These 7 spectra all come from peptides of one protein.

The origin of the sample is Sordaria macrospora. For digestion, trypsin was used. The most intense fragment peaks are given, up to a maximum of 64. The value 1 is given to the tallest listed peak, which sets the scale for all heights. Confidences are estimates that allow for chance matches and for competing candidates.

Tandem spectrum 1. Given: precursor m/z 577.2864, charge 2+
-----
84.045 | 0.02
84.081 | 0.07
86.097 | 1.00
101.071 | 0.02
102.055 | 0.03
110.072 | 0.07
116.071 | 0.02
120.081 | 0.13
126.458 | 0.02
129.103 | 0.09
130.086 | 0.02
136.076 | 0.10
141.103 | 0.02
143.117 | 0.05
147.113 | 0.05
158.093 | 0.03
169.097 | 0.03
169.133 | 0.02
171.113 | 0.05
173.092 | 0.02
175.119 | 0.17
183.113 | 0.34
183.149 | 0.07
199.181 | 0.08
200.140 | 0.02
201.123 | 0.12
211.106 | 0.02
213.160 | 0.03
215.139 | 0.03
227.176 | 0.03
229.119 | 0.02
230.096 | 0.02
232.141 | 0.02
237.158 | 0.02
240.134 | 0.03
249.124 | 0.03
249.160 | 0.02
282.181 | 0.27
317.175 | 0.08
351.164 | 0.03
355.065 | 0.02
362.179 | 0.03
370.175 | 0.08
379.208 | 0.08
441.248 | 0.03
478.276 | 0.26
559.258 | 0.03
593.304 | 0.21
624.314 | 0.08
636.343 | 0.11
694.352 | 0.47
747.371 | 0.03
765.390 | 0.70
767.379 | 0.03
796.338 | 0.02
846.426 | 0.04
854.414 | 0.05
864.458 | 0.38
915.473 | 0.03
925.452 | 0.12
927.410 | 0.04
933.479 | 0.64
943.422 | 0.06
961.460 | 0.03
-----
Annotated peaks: y1 +R at 175.119; y5 at 636.343; y6 +M at 767.379; y7 +S at 854.414; y8 +A at 925.452; b2 +EV at 229.119; y1-NH3 at 158.093; b2-H2O at 211.106; a1 at 102.055; a2 at 201.123; E-H2O immonium at 84.045; L/I immonium at 86.097; F immonium at 120.081
Top candidate: EVASMNSLFR (confidence 95%)

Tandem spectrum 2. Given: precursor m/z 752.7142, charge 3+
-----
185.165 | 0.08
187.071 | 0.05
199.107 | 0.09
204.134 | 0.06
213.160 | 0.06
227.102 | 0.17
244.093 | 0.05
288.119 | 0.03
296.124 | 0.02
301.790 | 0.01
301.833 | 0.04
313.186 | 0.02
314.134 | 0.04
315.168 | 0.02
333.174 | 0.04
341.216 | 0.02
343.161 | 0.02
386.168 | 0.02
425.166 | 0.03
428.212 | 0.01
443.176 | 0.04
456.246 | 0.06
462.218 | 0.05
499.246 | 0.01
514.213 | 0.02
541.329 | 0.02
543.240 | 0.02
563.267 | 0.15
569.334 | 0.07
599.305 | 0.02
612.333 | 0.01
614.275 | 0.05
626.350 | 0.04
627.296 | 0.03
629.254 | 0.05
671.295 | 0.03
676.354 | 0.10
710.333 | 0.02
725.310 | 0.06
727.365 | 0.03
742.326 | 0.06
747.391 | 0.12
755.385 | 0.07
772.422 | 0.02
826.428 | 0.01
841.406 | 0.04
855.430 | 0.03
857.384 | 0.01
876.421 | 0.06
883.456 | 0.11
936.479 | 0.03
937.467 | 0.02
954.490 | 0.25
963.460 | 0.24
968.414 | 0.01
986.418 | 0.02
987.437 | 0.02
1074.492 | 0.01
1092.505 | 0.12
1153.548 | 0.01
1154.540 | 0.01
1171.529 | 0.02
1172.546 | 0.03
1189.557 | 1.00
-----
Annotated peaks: y2 +GK at 204.134; y3 +E at 333.174; y4 +E at 462.218; y5 +T at 563.267; y6 +L at 676.354; y7 +A at 747.391; y8 +E at 876.421; y9 +S at 963.460; y10 +E at 1092.505; y11 +P at 1189.557; b2 +IV at 213.160; b3 +Q at 341.216; b4 +D at 456.246; b5 +L at 569.334; b6 +G at 626.350; b7 +E at 755.385; b8 +Q at 883.456; b9 +A at 954.490; y3-H2O at 315.168; y10-H2O at 1074.492; y11-NH3 at 1172.546; b9-H2O at 936.479; b9-NH3 at 937.467; a2 at 185.165; int(GE) at 187.071; int(PE-CO) at 199.107; int(PE) at 227.102; int(QD) at 244.093; int(SEA) at 288.119; int(PES-H2O) at 296.124; int(QAL) at 313.186; int(PES) at 314.134; int(VQD) at 343.161; int(GEQA) at 386.168; int(LGEQ) at 428.212; int(PESE) at 443.176; int(PESEA) at 514.213; int(PESEAL) at 627.296
Top candidate: IVQDLGEQALPESEALTEEGK (confidence 99%)

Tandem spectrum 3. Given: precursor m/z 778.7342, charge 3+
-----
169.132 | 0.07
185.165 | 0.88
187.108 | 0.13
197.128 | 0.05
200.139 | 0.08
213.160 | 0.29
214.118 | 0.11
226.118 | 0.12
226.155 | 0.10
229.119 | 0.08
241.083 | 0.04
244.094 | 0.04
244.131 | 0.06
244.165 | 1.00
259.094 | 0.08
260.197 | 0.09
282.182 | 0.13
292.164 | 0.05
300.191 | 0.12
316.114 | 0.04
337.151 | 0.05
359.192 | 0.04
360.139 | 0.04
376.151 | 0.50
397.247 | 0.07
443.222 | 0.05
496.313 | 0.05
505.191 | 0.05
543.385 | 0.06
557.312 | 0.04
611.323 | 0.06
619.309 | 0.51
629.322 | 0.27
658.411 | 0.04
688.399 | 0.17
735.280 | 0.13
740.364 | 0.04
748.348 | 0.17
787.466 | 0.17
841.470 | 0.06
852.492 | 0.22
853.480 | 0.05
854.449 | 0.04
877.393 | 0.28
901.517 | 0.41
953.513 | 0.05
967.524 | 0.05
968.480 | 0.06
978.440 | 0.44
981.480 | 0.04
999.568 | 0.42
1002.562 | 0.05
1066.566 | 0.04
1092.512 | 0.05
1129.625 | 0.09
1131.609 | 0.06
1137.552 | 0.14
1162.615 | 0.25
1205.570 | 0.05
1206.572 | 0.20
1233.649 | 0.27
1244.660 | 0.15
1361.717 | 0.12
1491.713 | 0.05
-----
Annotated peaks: y2 +PK at 244.165; y3 +D at 359.192; y5 +PY at 619.309; y6 +E at 748.348; y7 +E at 877.393; y8 +T at 978.440; y10 +NL at 1205.570; b2 +KY at 292.164; b6 at 688.399; b7 +V at 787.466; b8 +N at 901.517; b10 +VE at 1129.625; y2-H2O at 226.155; b5-H2O at 557.312; int(VSL-H2O) at 282.182; int(VSL) at 300.191; int(TEE) at 360.139; int(PYD) at 376.151; int(PVSL) at 397.247; int(PVSLV) at 496.313; int(EPYD) at 505.191
Top candidate: KYPVSLVNVENLTEEPYDPK (confidence 99%)

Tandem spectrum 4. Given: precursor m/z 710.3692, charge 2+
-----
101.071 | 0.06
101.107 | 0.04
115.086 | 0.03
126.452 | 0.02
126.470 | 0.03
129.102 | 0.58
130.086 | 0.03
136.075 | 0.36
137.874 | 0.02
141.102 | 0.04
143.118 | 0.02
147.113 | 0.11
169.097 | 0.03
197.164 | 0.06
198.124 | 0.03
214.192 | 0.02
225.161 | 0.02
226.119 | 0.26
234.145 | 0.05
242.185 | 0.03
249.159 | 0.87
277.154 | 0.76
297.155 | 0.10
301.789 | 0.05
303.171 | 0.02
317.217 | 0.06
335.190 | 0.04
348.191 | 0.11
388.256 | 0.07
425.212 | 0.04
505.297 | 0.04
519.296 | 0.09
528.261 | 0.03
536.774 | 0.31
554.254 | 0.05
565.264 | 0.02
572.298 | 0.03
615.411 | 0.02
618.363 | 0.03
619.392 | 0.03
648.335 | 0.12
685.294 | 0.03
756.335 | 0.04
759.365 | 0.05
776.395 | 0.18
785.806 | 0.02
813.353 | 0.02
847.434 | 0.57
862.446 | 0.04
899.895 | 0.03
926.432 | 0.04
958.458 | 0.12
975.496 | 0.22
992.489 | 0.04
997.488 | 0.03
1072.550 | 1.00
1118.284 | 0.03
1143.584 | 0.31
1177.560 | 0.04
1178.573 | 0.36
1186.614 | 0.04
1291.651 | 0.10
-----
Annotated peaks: y1 +K at 147.113; y3 +GL at 317.217; y4 +A at 388.256; y5 +M at 519.296; y6 +E at 648.335; y7 +Q at 776.395; y8 +A at 847.434; y9 +Q at 975.496; y10 +P at 1072.550; y10++ at 536.774; y11 +A at 1143.584; y11++ at 572.298; b2 +YL at 277.154; b3 +A at 348.191; y1-H2O at 129.102; y1-NH3 at 130.086; y2-H2O at 242.185; y7-NH3 at 759.365; y9-NH3 at 958.458; y10-NH3++ at 528.261; a2 at 249.159; int(AP-CO) at 141.102; int(AP) at 169.097; int(PQ-CO) at 198.124; int(PQ) at 226.119; int(APQ) at 297.155; int(PQAQ) at 425.212; int(PQAQE) at 554.254; int(PQAQEM) at 685.294; Q immonium at 101.071; K immonium at 101.107; Y immonium at 136.075
Top candidate: YLAPQAQEMAGLK (confidence 99%)

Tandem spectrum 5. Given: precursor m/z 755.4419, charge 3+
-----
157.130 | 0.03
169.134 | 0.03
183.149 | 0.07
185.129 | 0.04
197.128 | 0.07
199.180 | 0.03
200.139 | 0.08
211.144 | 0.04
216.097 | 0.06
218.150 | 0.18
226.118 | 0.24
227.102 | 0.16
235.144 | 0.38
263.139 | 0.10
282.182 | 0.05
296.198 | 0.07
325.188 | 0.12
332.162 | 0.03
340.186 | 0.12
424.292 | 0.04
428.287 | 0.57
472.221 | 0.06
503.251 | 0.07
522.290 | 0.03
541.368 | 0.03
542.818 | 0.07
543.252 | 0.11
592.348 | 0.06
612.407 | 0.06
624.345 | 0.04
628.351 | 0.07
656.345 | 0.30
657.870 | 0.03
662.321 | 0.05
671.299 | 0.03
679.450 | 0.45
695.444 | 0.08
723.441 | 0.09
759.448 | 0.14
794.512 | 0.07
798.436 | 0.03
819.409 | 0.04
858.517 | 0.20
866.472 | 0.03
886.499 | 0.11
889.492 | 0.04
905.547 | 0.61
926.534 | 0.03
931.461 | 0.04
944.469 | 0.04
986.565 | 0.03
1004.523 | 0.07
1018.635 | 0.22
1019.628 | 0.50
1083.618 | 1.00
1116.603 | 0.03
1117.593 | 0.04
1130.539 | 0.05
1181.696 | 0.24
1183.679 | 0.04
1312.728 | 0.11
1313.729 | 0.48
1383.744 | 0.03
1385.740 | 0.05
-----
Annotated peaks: y2 +AK at 218.150; y4 +PI at 428.287; y5 +I at 541.368; y6 +A at 612.407; y7 +M(+15.99) at 759.448; y8 +V at 858.517; y9 +Q at 986.565; y10 +P at 1083.618; b2 +AL at 185.129; b7 at 679.450; b9 +PE at 905.547; b10 +I at 1018.635; b11 +Y at 1181.696; y2-H2O at 200.139; y7-CH4SO at 695.444; y8-CH4SO at 794.512; y10-CH4SO at 1019.628; b6-NH3++ at 282.182; int(PV-CO) at 169.134; int(IP-CO) at 183.149; int(PV) at 197.128; int(IP) at 211.144; int(PQ) at 226.118; int(PE) at 227.102; int(PVV) at 296.198; int(PQV) at 325.188; int(M(+15.99)AI) at 332.162; int(PEI) at 340.186; int(KPVV) at 424.292; int(PQVM(+15.99)) at 472.221; int(PEIY) at 503.251; int(PVVPE) at 522.290; int(PQVM(+15.99)AI) at 656.345
Top candidate: ALAKPVVPEIYPQVM(+15.99)AIPIAK (confidence 99%)

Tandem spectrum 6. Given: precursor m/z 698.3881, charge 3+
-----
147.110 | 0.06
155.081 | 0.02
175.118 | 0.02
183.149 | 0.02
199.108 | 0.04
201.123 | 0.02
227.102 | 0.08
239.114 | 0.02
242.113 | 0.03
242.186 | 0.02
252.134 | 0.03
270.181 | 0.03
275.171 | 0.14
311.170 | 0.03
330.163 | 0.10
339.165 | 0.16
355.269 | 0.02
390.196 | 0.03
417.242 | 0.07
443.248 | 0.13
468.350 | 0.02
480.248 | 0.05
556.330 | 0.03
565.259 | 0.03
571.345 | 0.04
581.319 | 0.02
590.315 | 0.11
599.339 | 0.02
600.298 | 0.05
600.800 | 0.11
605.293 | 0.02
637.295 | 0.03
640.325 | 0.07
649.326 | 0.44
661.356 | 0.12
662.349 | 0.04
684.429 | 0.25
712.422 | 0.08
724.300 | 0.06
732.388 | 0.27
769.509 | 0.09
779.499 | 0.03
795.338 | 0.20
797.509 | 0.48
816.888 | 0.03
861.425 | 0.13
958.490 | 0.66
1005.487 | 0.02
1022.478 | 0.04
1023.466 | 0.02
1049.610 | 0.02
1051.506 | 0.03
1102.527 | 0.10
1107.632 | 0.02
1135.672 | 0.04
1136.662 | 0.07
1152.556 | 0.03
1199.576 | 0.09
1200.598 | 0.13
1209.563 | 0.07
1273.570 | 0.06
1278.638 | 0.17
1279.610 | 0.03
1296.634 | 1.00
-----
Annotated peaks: y1 +K at 147.110; y3 +GA at 275.171; y4 +D at 390.196; y6 +SL at 590.315; y7 +A at 661.356; y8 +A at 732.388; y9 +E at 861.425; y10 +P at 958.490; y12 +GS at 1102.527; y13 +P at 1199.576; y13++ at 600.298; y14 +P at 1296.634; b2 +IK at 242.186; b3 +L at 355.269; b5 +SE at 571.345; b6 +L at 684.429; b7 +I at 797.509; b11 at 1135.672; y2-NH3 at 201.123; y14-H2O at 1278.638; y14-NH3 at 1279.610; y14-NH3++ at 640.325; b7-H2O at 779.499; int(PG) at 155.081; int(PE-CO) at 199.108; int(PE) at 227.102; int(PGS) at 242.113; int(PPG) at 252.134; int(LSE) at 330.163; int(PPGS) at 339.165; int(LSEL) at 443.248; int(PPGSPE) at 565.259
Top candidate: IKLSELIPPGSPEAASLDGAK (confidence 99%)

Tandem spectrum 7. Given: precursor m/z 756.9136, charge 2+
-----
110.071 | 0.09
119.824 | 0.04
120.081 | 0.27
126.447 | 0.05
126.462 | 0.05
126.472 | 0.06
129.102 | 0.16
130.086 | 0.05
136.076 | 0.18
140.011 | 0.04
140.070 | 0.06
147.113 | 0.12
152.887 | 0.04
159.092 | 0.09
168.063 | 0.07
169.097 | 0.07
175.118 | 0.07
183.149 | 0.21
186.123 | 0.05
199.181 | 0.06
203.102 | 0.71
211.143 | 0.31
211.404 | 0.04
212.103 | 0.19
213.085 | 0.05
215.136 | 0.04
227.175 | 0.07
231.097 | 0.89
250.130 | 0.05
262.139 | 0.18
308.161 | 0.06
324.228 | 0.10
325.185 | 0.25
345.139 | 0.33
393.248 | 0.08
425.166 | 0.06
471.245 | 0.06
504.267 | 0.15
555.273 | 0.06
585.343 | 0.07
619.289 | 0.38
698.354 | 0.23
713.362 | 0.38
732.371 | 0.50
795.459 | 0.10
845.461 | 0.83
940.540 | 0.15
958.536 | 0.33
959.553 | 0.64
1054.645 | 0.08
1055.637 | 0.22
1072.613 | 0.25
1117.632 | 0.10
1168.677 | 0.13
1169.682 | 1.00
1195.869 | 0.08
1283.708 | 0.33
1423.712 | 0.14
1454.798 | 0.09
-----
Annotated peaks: y1 +K at 147.113; y2 +D at 262.139; y4 +EI at 504.267; y5 +D at 619.289; y6 +I at 732.371; y7 +L at 845.461; y8 +I at 958.536; y10 +PL at 1168.677; b2 +TE at 231.097; b3 +N at 345.139; b5 +PL at 555.273; y1-H2O at 129.102; y1-NH3 at 130.086; y8-H2O at 940.540; b2-H2O at 213.085; b4-NH3 at 425.166; a2 at 203.102; int(PL-CO) at 183.149; int(LI-CO) at 199.181; int(PL) at 211.143; int(NP) at 212.103; int(LI) at 227.175; int(PLI) at 324.228; int(NPL) at 325.185; int(LIDE) at 471.245
Top candidate: TENPLILIDEIDK (confidence 99%)

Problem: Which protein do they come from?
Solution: Lon protease homolog, mitochondrial (PIM1, A0A8S9A5D7).

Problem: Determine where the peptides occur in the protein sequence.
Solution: ALAKPVVPEIYPQVMAIPIAK (152-172), IKLSELIPPGSPEAASLDGAK (261-281), KYPVSLVNVENLTEEPYDPK (334-353), EVASMNSLFR (370-379), TENPLILIDEIDK (652-664), YLAPQAQEMAGLK (743-755), IVQDLGEQALPESEALTEEGK (797-817).

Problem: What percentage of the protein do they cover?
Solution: 119/1105 residues (11%).